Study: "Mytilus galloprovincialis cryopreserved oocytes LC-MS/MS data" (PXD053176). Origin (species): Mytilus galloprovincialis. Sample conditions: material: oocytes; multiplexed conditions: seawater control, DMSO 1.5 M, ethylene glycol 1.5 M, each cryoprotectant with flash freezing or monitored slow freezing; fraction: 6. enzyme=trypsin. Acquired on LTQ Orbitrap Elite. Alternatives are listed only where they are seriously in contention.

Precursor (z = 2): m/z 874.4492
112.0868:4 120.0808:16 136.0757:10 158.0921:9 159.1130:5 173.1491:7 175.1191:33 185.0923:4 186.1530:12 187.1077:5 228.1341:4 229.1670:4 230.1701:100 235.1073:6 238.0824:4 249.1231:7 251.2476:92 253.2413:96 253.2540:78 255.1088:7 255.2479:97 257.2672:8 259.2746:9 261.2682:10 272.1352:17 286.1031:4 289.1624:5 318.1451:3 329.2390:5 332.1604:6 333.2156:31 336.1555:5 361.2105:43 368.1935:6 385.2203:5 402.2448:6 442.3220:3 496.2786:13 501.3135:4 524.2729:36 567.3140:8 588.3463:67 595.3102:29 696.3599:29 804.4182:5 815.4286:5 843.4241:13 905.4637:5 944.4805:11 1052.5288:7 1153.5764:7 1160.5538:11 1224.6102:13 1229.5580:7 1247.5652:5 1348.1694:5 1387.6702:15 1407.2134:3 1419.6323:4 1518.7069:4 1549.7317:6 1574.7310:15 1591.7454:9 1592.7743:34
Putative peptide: [+229.1629]-MYATFTTDSVLNR (0.99)
Calculated monoisotopic mass: 1746.8814 Da | Error: +1.4 ppm | Matched intensity: 53% | Bond coverage: 11 of 12 | Source protein: CSMD (MGAL_10B076815, A0A8B6GEX6) | Residues: 507-519 | Taxon: Mytilus galloprovincialis | Neutral mass: 1746.884 Da
Interpreted peaks:
* 112.0868 = imm R-17
* 120.0808 = imm F
* 136.0757 = imm Y
* 158.0921 = y(1)-17
* 159.1130 = internal-SV-28
* 175.1191 = y(1)
* 187.1077 = internal-SV
* 228.1341 = internal-LN
* 230.1701 = whole tag
* 235.1073 = internal-YA
* 249.1231 = internal-TF
* 272.1352 = y(2)-17
* 289.1624 = y(2)
* 318.1451 = internal-YAT-18
* 333.2156 = a(1)
* 336.1555 = internal-YAT
* 361.2105 = b(1)
* 385.2203 = y(3)-17
* 402.2448 = y(3)
* 496.2786 = a(2)
* 501.3135 = y(4)
* 524.2729 = b(2)
* 567.3140 = a(3)
* 588.3463 = y(5)
* 595.3102 = b(3)
* 696.3599 = b(4)
* 804.4182 = y(7)
* 815.4286 = a(5)
* 843.4241 = b(5)
* 905.4637 = y(8)
* 944.4805 = b(6)
* 1052.5288 = y(9)
* 1153.5764 = y(10)
* 1160.5538 = b(8)
* 1224.6102 = y(11)
* 1229.5580 = b(9)-18
* 1247.5652 = b(9)
* 1387.6702 = y(12)